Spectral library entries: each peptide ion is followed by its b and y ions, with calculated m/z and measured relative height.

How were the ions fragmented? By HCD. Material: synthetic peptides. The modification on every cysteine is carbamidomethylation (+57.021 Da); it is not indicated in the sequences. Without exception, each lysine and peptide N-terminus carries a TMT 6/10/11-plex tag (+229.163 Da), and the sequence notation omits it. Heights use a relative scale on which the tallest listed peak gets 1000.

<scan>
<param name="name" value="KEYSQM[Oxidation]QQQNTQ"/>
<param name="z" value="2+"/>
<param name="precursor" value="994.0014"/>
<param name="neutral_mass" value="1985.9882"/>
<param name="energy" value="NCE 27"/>
<x>362.167 490.226 587.428 716.471 749.392 813.422 870.443 879.534 920.967 1094.625 1369.719 1497.777</x>
<relInt>60 120 130 100 210 660 850 100 1000 120 70 80</relInt>
<label>"y3" "y4" "b1" "b2" "b8++" "b9++" "b10++" "b3" "b11++" "b5" "b7" "b8"</label>
</scan>

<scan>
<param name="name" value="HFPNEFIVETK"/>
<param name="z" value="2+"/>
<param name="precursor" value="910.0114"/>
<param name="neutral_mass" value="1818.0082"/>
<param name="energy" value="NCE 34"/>
<x>367.229 376.276 427.722 477.323 501.256 514.298 557.798 606.366 653.366 705.434 725.393 726.900 818.518 854.436 965.587 1001.504 1094.630 1114.588 1208.672 1213.657 1305.725 1342.699 1452.794</x>
<relInt>1000 170 20 310 40 830 20 240 10 260 30 40 130 80 120 90 40 100 50 60 700 60 220</relInt>
<label>"b1" "y1" "b5++" "y2" "b6++" "b2" "b7++" "y3" "y9++" "y4" "b4" "y10++" "y5" "b5" "y6" "b6" "y7" "b7" "y8" "b8" "y9" "b9" "y10"</label>
</scan>

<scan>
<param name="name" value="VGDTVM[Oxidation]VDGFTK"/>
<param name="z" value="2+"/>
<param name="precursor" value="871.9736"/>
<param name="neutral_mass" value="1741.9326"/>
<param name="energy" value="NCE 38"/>
<x>329.239 376.276 386.260 477.323 501.287 602.335 624.392 681.413 701.403 796.440 848.439 895.509 1042.544 1062.534 1242.660</x>
<relInt>380 440 110 280 1000 280 80 700 230 170 50 90 10 30 10</relInt>
<label>"b1" "y1" "b2" "y2" "b3" "b4" "y3" "y4" "b5" "y5" "b6" "y6" "y7" "b8" "y9"</label>
</scan>

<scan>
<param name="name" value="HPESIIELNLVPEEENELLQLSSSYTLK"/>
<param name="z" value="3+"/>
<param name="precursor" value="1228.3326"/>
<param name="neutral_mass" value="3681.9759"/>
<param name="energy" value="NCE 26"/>
<x>367.229 376.276 489.360 518.287 574.829 590.407 631.851 688.393 737.927 753.471 840.503 906.525 927.535 1014.567 1035.567 1101.560 1105.076 1127.651 1148.651 1158.102 1214.644 1255.710 1278.673 1335.215 1368.794 1375.778 1474.847</x>
<relInt>67 333 133 167 167 200 1000 833 167 133 167 100 267 533 67 167 333 233 100 167 233 333 100 100 133 167 567</relInt>
<label>"b1" "y1" "y2" "b7++" "b8++" "y3" "b9++" "b10++" "b11++" "y4" "y5" "b6" "y6" "y7" "b7" "b17++" "y17++" "y8" "b8" "b18++" "b19++" "y9" "b20++" "b21++" "y10" "b10" "b11"</label>
</scan>

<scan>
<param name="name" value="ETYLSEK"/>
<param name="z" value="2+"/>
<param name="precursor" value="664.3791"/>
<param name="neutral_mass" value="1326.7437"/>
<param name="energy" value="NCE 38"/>
<x>359.213 376.276 460.260 505.318 592.350 623.324 705.434 736.408 823.440 868.498 952.482 969.545</x>
<relInt>1000 890 640 320 970 770 520 680 290 380 300 450</relInt>
<label>"b1" "y1" "b2" "y2" "y3" "b3" "y4" "b4" "b5" "y5" "b6" "y6"</label>
</scan>

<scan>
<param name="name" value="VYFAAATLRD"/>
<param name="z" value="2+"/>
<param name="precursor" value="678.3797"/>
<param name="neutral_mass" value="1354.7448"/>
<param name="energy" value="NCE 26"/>
<x>290.146 329.239 403.230 492.302 504.278 575.315 611.861 639.370 646.352 710.407 717.389 781.445 852.482 864.457 953.529 1027.521 1066.613</x>
<relInt>30 470 20 170 20 50 1000 130 100 130 150 150 160 160 140 570 30</relInt>
<label>"y2" "b1" "y3" "b2" "y4" "y5" "b9++" "b3" "y6" "b4" "y7" "b5" "b6" "y8" "b7" "y9" "b8"</label>
</scan>

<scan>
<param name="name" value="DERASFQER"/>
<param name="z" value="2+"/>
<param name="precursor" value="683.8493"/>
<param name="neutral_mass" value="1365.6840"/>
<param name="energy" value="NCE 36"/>
<x>175.119 345.197 447.233 474.240 511.754 596.793 630.341 666.321 737.358 893.459 1022.501 1063.537 1192.580</x>
<relInt>250 133 100 33 1000 67 33 100 83 17 50 17 117</relInt>
<label>"y1" "b1" "y7++" "b2" "y8++" "b8++" "b3" "y5" "y6" "y7" "y8" "b7" "b8"</label>
</scan>

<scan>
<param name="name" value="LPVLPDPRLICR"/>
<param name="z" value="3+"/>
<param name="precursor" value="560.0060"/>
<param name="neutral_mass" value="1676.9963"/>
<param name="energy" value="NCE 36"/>
<x>175.119 343.254 407.739 539.375 561.318 652.460 668.382 864.539</x>
<relInt>20 110 1000 50 40 60 20 160</relInt>
<label>"y1" "b1" "y6++" "b3" "y4" "b4" "y11++" "b6"</label>
</scan>

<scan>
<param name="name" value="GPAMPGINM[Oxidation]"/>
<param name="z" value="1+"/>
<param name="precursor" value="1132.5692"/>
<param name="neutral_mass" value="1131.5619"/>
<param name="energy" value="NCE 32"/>
<x>280.096 287.192 384.244 455.282 547.254 586.322 678.295 683.375 740.396 846.385 853.480 967.523</x>
<relInt>30 80 20 440 170 1000 20 30 160 20 170 150</relInt>
<label>"y2" "b1" "b2" "b3" "y5" "b4" "y6" "b5" "b6" "y8" "b7" "b8"</label>
</scan>

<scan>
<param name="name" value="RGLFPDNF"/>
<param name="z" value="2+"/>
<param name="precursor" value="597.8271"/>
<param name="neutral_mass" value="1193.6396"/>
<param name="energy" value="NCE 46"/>
<x>166.086 280.129 352.226 386.271 395.156 400.753 443.293 458.266 492.209 515.288 556.377 639.277 703.445 800.498 915.525 1029.568</x>
<relInt>350 90 360 470 30 240 370 1000 140 50 710 30 540 60 310 30</relInt>
<label>"y1" "y2" "b4++" "b1" "y3" "b5++" "b2" "b6++" "y4" "b7++" "b3" "y5" "b4" "b5" "b6" "b7"</label>
</scan>

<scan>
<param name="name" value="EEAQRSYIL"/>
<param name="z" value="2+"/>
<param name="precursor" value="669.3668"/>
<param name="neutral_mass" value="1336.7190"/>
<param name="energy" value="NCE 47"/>
<x>132.102 245.186 359.213 408.249 422.230 465.746 488.255 547.277 559.292 651.382 687.351 779.441 850.478 979.521</x>
<relInt>70 100 570 90 280 100 1000 40 890 50 500 30 160 110</relInt>
<label>"y1" "y2" "b1" "y3" "b5++" "b6++" "b2" "b7++" "b3" "y5" "b4" "y6" "y7" "y8"</label>
</scan>

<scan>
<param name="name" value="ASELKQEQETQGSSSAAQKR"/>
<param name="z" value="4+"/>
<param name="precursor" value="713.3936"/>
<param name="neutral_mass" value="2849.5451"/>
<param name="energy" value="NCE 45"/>
<x>175.119 266.692 301.207 388.239 445.274 494.316 517.282 532.377 558.345 560.817 622.866 624.847 630.366 660.435 675.370 686.895 731.473 751.417 801.941 803.921 865.970 889.542 892.818 976.574 1025.029 1063.606 1120.627 1248.686 1349.733 1478.776</x>
<relInt>930 50 520 280 70 720 1000 60 410 70 510 110 520 70 130 290 80 320 140 80 80 120 110 140 70 120 300 160 180 70</relInt>
<label>"y1" "y2++" "b1" "b2" "y6++" "b5++" "b3" "y2" "b6++" "y9++" "b7++" "y10++" "b4" "y3" "y11++" "b8++" "y4" "b9++" "b10++" "y13++" "b11++" "y6" "b19+++" "y7" "b15++" "y8" "y9" "y10" "y11" "y12"</label>
</scan>

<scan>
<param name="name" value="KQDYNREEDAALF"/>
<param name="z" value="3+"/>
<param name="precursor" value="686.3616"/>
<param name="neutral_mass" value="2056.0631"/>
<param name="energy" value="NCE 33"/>
<x>166.086 279.170 294.218 358.247 415.760 497.292 554.314 587.428 632.364 696.885 761.407 818.920 830.514 854.439 889.957 946.499 1227.564</x>
<relInt>740 342 68 41 548 41 55 41 41 27 41 575 96 534 1000 164 41</relInt>
<label>"y1" "y2" "b1++" "b2++" "b3++" "b4++" "b5++" "b1" "b6++" "b7++" "b8++" "b9++" "b3" "b10++" "b11++" "b12++" "y10"</label>
</scan>